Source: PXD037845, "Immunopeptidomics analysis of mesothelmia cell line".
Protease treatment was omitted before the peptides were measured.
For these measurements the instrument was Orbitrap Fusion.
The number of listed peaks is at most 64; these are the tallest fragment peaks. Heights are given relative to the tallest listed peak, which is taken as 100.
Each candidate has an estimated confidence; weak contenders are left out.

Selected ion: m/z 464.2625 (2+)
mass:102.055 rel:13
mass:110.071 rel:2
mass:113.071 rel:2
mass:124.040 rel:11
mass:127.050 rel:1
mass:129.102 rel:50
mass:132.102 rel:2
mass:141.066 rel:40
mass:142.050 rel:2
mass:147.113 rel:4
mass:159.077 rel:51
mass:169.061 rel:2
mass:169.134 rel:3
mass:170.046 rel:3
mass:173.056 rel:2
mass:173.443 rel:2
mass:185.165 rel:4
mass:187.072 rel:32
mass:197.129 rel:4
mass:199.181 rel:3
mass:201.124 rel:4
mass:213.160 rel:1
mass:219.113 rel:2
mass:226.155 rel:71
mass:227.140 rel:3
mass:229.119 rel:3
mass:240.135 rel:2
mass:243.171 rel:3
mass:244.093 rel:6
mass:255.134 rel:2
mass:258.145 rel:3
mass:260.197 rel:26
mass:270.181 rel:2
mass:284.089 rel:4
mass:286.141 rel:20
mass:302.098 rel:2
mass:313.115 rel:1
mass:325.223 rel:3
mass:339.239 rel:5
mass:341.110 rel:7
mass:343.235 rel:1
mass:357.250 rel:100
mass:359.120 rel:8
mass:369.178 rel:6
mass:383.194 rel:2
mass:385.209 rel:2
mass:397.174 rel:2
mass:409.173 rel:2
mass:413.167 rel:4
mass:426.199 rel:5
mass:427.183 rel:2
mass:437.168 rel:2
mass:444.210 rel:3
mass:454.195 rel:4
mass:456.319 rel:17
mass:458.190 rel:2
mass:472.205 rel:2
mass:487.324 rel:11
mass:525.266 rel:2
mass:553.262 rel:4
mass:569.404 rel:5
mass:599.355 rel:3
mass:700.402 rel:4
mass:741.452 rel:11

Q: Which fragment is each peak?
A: 102.055 [imm(E)], 132.102 [y1+], 159.077 [a2+], 169.061 [b2-H2O+], 169.134 [VP-CO internal], 173.056 [GD internal], 185.165 [IV-CO internal], 187.072 [b2+], 197.129 [VP internal], 201.124 [DI-CO internal], 213.160 [IV internal], 226.155 [PK internal], 229.119 [DI internal], 243.171 [y2-NH3+], 244.093 [b3+], 260.197 [y2+], 284.089 [EGD-H2O internal], 286.141 [GDI internal], 302.098 [EGD internal], 325.223 [VPK internal], 339.239 [y3-H2O+], 341.110 [b4-H2O+], 357.250 [y3+], 359.120 [b4+], 385.209 [GDIV internal], 444.210 [a5+], 454.195 [b5-H2O+], 456.319 [y4+], 472.205 [b5+], 553.262 [b6-H2O+], 569.404 [y5+], 741.452 [y7+]

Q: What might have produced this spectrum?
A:
- GEGDIVPKI [0.99]

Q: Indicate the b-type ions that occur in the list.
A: b2, b3, b4 and b5.